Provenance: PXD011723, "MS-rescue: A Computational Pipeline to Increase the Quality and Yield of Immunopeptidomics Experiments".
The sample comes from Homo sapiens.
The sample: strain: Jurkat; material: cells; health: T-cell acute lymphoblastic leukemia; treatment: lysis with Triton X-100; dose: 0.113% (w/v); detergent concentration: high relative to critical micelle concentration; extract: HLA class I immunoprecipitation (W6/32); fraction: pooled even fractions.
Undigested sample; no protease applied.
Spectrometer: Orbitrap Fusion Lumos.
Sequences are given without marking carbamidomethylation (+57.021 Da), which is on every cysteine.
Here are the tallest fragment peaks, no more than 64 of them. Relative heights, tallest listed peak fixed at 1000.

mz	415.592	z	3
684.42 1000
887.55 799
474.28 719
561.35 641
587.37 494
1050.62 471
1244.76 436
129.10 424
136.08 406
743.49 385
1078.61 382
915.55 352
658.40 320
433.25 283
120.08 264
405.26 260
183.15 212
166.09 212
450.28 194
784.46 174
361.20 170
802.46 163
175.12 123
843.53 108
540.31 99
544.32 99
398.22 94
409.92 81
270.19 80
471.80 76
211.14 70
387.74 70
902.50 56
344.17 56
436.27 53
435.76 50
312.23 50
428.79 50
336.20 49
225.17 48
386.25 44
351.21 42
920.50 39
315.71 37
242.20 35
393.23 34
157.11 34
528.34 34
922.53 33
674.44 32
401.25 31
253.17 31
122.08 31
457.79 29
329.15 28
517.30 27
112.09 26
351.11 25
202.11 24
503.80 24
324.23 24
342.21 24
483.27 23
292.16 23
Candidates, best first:
1. RLYKPILWR (99%)
Modifications: none; Explained intensity: 52%; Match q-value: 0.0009; Protein match: Condensin-2 complex subunit G2 (NCAPG2, Q86XI2); Protein's organism: Homo sapiens; Measured neutral mass: 1243.754 Da; Order not fixed by the main ion series: R1-L2
What each peak is: [(112.09, "imm R-17"), (136.08, "imm Y"), (157.11, "y1-18"), (175.12, "y1"), (183.15, "PI-28 internal"), (211.14, "PI internal"), (242.20, "a2"), (253.17, "b2-17"), (270.19, "b2"), (292.16, "YK internal"), (324.23, "PIL internal"), (344.17, "y2-17"), (361.20, "y2"), (386.25, "b6^2+"), (405.26, "a3"), (409.92, "precursor-17^3+"), (433.25, "b3"), (474.28, "y3"), (544.32, "b4-17"), (561.35, "b4"), (587.37, "y4"), (658.40, "b5"), (684.42, "y5"), (1244.76, "precursor")]